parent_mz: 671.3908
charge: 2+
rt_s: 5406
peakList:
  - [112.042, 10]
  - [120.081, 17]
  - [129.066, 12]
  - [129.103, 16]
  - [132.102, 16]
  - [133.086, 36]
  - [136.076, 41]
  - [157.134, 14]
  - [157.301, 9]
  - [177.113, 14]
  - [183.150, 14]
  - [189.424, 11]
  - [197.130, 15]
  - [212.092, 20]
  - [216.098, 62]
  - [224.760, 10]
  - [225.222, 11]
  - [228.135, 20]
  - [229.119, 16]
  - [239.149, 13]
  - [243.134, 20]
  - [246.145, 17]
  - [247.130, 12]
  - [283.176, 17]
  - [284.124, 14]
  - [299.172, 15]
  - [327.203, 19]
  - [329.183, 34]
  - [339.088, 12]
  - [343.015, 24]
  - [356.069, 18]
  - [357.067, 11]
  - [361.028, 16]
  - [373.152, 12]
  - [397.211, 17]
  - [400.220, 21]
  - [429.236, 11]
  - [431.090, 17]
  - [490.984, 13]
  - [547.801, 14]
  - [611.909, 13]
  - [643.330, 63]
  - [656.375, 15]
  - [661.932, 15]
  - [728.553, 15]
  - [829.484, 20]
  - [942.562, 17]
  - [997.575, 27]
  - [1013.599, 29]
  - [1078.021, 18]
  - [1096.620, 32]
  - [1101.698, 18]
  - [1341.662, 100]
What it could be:
  SQIALNEKLVNL (confidence 99%)
Molecular formula: C59H104N16O19; Mass error: +0.5 ppm; Share of listed intensity explained: 29%; Bond coverage: 7 of 11; Protein's organism: Homo sapiens; Neutral mass: 1340.767 Da; Stretches of unproven order: S1-Q2, N6-L9
Peak assignments:
132.102	y1
216.098	b2
228.135	y2-18
229.119	y2-17
246.145	y2
299.172	internal ALN
327.203	y3-18
329.183	b3
400.220	b4
829.484	y7
942.562	y8
997.575	b9
1013.599	y9

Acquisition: Sample species: Homo sapiens. The experiment did not involve protease digestion of the sample. The measurements were made on Orbitrap Ascend.